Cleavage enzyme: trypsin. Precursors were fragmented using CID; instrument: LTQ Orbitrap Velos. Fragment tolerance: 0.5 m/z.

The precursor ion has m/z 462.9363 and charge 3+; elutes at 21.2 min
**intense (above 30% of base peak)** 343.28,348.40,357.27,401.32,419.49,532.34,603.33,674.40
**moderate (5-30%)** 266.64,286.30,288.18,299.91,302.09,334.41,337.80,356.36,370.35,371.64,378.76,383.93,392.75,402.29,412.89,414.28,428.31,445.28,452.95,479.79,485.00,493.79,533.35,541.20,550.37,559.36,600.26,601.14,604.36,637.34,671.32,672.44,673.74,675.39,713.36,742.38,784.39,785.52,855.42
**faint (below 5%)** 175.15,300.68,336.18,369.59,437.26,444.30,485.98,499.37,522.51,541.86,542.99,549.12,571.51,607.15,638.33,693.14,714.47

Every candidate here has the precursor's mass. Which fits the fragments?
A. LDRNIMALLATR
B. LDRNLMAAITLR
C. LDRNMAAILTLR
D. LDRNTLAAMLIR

Pick D, LDRNTLAAMLIR. Matched b and y ions: 5 for A, 7 for B, 9 for C and 23 for D.

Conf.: 99%
Assignments:
y1: 175.15
y4 2+: 266.64
y2: 288.18
y6 2+: 337.80
b6-H2O 2+: 348.40
b6 2+ or a3: 357.27
b7-H2O 2+: 383.93
b7 2+: 392.75
y3: 401.32
y3 M+1: 402.29
b8 2+: 428.31
b9 2+: 493.79
b4: 499.37
y4: 532.34
y4 M+1: 533.35
b10 2+: 550.37
b5: 600.26
b5 M+1: 601.14
y5: 603.33
y5 M+1: 604.36
y11 2+: 637.34
y6: 674.40
y6 M+1: 675.39
b6: 713.36
b6 M+1: 714.47
b7: 784.39
b7 M+1: 785.52
b8: 855.42